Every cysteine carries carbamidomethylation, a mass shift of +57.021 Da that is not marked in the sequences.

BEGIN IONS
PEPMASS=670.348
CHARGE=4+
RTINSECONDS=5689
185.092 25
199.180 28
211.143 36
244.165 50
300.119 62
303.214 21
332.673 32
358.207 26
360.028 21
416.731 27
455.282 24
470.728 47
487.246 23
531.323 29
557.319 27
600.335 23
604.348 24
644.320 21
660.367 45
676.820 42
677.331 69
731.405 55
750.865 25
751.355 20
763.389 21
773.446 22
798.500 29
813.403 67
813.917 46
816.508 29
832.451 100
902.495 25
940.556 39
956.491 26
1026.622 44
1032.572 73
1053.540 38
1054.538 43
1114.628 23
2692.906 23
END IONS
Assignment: PSALASHFELPSDFFSLTAEEVKR (0.90)
Theoretical neutral mass: 2677.3388 Da; Explained intensity: 51%; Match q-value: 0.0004; Source protein: UBX domain-containing protein 6 (Ubxn6, Q99PL6); Organism: Mus musculus; Observed mass: 2677.363 Da
Marked peaks:
832.45 → y7
1032.57 → y9
813.40 → y14²⁺
300.12 → PSD internal
731.41 → y6
470.73 → b9²⁺
660.37 → y5
1054.54 → b10 M+1
676.82 → b13²⁺
1053.54 → b10
211.14 → LP internal
332.67 → b7²⁺
531.32 → y4
416.73 → y7²⁺
185.09 → b2
303.21 → y2

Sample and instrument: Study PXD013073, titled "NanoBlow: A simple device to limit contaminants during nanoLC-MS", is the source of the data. Organism: Mus musculus. Peptides were generated by digestion with trypsin. For these measurements the instrument was Q Exactive and fragmentation was done by HCD.